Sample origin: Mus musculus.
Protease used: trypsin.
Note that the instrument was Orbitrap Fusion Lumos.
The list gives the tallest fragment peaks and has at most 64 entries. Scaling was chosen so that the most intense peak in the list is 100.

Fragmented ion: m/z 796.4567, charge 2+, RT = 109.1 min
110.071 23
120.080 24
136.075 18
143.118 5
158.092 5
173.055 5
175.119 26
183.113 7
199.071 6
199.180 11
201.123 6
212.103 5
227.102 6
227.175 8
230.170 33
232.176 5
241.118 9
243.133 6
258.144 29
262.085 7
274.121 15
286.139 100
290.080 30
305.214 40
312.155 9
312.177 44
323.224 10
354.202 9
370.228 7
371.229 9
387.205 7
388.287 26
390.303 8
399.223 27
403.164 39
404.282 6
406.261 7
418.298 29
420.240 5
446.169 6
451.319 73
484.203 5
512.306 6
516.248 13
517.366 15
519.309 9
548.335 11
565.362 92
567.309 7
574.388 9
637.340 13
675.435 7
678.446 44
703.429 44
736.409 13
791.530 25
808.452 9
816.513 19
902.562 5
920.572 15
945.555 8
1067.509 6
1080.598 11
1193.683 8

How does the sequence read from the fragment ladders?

The precursor, m/z 796.4567 with charge state 2+, has neutral mass 1590.899 Da.

The y ions, taken from the C-terminus, build up from water plus a proton (19.018):
y1 451.319: +432.301 = K(+304.21)
y2 565.362: +114.043 = N
y3 678.446: +113.084 = L/I
y4 791.530: +113.084 = L/I
y5 920.572: +129.042 = E
y6 1080.598: +160.026 = C(+57.02)
y7 1193.683: +113.085 = L/I
The last y ion falls 398.22 short of MH+, which corresponds to a gap that this step does not resolve

b series from the N-terminal end, starting value H+ (1.007):
b2 173.055: +172.048 = perhaps D + G (order unknown)
b3 286.139: +113.084 = L/I
b4 399.223: +113.084 = L/I
b5 512.306: +113.083 = L/I

So far the sequence reads <gap 172.048>LLLC[Carbamidomethyl]ELLNK[TMTpro], with masses in place of the unread parts. Any L could be I.

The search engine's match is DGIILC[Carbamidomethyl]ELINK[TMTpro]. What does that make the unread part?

DG accounts for the 172.048 gap (calc. 172.048).
Peptide mass: 1590.898 Da (calculated).

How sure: 0.99
Marked peaks: 173.055: b2; 258.144: a3; 286.139: b3; 305.214: intact tag; 371.229: a4; 387.205: internal ILC[Carbamidomethyl]; 399.223: b4; 403.164: internal LC[Carbamidomethyl]E; 451.319: y1; 512.306: b5; 516.248: internal ILC[Carbamidomethyl]E; 548.335: y2-NH3; 565.362: y2; 678.446: y3; 791.530: y4; 902.562: y5-H2O; 920.572: y5; 1080.598: y6; 1193.683: y7